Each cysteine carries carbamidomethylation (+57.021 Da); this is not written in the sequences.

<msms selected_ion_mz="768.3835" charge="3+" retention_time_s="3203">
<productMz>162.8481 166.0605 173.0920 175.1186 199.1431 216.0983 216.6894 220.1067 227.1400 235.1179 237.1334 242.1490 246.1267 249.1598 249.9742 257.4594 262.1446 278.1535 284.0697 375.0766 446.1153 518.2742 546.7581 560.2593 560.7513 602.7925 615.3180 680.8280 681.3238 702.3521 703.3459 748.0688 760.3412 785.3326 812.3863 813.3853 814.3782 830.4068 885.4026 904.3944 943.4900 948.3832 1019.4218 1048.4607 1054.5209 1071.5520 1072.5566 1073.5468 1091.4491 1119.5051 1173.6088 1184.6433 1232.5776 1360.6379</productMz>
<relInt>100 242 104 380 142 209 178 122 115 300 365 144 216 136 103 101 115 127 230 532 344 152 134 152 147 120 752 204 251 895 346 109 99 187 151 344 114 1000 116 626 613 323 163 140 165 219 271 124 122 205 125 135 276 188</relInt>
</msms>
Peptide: PHSRPYM[Oxidation]AYLQIQSPAGQSR, 0.95
PTMs: oxidation on M7 | Calculated mass: 2302.1277 Da | Precursor error: +0.4 ppm | Matched intensity: 54% | Bonds covered: 10 of 19 | Source protein: Cathepsin G (CTSG, P08311) | Order not shown by the fragments: P1-H2, S3-M7, A8-Y9, A16-S19
Identified fragments: {"175.1186": "y1", "518.2742": "y5", "615.3180": "y6", "702.3521": "y7", "830.4068": "y8", "943.4900": "y9", "1071.5520": "y10", "1184.6433": "y11", "235.1179": "b2", "885.4026": "b7", "1119.5051": "b9", "560.2593": "b9++", "1232.5776": "b10", "1360.6379": "b11", "680.8280": "b11++", "812.3863": "y8-H2O", "813.3853": "y8-NH3", "1054.5209": "y10-NH3", "216.0983": "QS internal", "242.1490": "LQ internal", "681.3238": "b11++ M+1", "1072.5566": "y10 M+1"}

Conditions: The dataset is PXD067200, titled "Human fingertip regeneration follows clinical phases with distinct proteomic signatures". Sample: Homo sapiens. Wound fluid proteins separated by gel; gel regions excised, reduced, alkylated, in-gel trypsin digested; retention time peptide standards spiked; nano-LC with trap column, 90 min gradient; Q Exactive HF data-dependent acquisition, label-free. Sample details: material: wound fluid; clinical group: fingertip amputation wound; treatment: silicone finger cap. The protein sample was treated with trypsin for digestion. Source instrument: Q Exactive HF.